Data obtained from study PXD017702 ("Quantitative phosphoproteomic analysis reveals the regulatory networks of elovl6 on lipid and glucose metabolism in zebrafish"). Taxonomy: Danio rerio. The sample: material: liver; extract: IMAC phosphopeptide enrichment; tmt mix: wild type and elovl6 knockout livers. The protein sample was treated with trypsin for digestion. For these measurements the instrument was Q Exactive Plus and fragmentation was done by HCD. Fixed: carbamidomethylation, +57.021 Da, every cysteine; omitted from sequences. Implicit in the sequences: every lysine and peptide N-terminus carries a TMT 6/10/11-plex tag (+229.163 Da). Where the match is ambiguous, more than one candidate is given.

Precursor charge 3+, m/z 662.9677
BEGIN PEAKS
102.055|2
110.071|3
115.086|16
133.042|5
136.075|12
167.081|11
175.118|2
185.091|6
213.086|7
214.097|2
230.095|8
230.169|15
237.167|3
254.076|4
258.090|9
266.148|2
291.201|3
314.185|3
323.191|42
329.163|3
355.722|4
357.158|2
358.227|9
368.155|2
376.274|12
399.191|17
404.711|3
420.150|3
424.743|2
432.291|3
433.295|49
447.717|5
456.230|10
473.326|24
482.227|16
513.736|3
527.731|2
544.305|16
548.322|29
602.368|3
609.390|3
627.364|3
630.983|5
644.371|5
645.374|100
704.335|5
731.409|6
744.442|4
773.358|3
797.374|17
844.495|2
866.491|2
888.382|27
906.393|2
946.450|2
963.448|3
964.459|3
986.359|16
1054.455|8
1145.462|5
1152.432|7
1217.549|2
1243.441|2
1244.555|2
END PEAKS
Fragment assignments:
y1 +K	376.27
y2 +G	433.30
y3 +D	548.32
y4 +P	645.37
y4(2+)	323.19
y5 +V	744.44
b1 +Q	358.23
b2 +W	544.31
b3 +C	704.34
b5 +S[Phospho]D	986.36
b7 +PC	1243.44
y3-NH3(2+)	266.15
y4-H2O	627.36
y4-H2O(2+)	314.19
b4-H3PO4	773.36
b5-H3PO4	888.38
b7-H3PO4	1145.46
internal-DP-CO	185.09
internal-DP	213.09
internal-PC-CO	230.10
internal-PC	258.09
internal-PCV	357.16
C(cam) immonium	133.04
whole tag	230.17
Candidates, best first:
  QWCS[Phospho]DPCVPDGK, 0.99
PTMs: phosphorylation on S4 | Formula: C76[13C]8H130N19[15N]2O28PS2 | Calculated mass: 1985.8782 Da | Matched intensity: 62% | Bonds covered: 9 of 11 | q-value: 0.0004 | Protein: Mitogen-activated protein kinase kinase kinase kinase (map4k2, Q1RLZ2) | Residues: 456-467 | Order taken from the database: S4-D5, P6-C7